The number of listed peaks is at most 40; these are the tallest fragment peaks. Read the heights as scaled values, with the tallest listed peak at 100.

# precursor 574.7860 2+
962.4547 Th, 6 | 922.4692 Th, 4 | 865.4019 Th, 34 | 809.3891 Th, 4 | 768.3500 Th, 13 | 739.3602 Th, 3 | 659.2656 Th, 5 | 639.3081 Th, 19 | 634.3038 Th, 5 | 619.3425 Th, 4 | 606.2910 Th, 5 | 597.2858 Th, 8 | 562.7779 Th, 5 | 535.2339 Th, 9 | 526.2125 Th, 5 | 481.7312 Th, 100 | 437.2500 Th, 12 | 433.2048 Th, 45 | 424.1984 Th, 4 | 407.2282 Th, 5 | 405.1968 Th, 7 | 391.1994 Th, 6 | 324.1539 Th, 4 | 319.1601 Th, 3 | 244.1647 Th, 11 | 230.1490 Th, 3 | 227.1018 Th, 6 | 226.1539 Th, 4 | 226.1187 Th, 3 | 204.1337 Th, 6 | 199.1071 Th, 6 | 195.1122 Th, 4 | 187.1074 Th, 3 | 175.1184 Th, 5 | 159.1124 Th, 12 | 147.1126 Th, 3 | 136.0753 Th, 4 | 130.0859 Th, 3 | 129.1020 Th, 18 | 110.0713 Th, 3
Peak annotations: y1 +R at 175.1184; y3 +VY at 437.2500; y5 +SD at 639.3081; y6 +E at 768.3500; y7 +P at 865.4019; y7(2+) at 433.2048; y8 +P at 962.4547; y8(2+) at 481.7312; b2 +SV at 187.1074; b6 at 597.2858; y7-H2O(2+) at 424.1984; a2 at 159.1124; int. PP at 195.1122; int. PE-CO at 199.1071; int. PE at 227.1018; int. PPE at 324.1539; int. PPESD at 526.2125; imm(Y) at 136.0753
Putative peptide: SVPPESDVYR
Conf.: 0.90
Modified residues: none; Formula: C50H77N13O18; Calculated monoisotopic mass: 1147.5510 Da; Precursor error: +5.6 ppm; Bonds covered: 7 of 9; Taxon: Homo sapiens; Observed mass: 1147.557 Da

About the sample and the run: The sample was taken from Homo sapiens. The data were collected using HCD fragmentation.